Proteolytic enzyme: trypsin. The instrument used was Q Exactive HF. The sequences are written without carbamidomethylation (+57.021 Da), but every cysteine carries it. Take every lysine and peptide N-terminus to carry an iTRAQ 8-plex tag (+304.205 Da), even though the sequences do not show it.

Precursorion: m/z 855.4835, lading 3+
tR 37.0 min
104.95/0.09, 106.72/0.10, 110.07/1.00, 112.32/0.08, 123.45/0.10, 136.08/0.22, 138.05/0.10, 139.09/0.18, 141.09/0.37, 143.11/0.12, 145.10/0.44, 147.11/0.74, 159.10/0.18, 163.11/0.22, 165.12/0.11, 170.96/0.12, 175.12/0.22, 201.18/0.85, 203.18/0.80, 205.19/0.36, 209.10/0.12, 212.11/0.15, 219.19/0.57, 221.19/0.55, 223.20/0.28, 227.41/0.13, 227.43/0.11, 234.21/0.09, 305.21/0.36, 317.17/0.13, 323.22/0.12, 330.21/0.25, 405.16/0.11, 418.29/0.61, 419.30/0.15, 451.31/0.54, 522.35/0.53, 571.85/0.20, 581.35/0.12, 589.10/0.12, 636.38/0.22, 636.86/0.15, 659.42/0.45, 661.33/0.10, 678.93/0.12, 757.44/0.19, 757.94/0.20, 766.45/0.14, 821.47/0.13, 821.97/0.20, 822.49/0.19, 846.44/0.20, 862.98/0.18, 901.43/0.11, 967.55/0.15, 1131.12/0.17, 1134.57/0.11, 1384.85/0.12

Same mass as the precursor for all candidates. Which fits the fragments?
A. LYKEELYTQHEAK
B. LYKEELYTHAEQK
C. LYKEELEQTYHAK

The peptide is LYKEELEQTYHAK (C). Matching b and y ions: 7 for A, 6 for B and 12 for C.

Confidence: confident, 99%
Assignments:
110.07	imm. H
136.08	imm. Y
330.21	y3^2
418.29	b1
451.31	y1
522.35	y2
571.85	b4^2
581.35	b2
636.38	b5^2
659.42	y3
757.44	b7^2
757.94	b7^2 13C
821.47	b8^2
821.97	b8^2 13C
822.49	y4
862.98	b9-18^2
1384.85	b6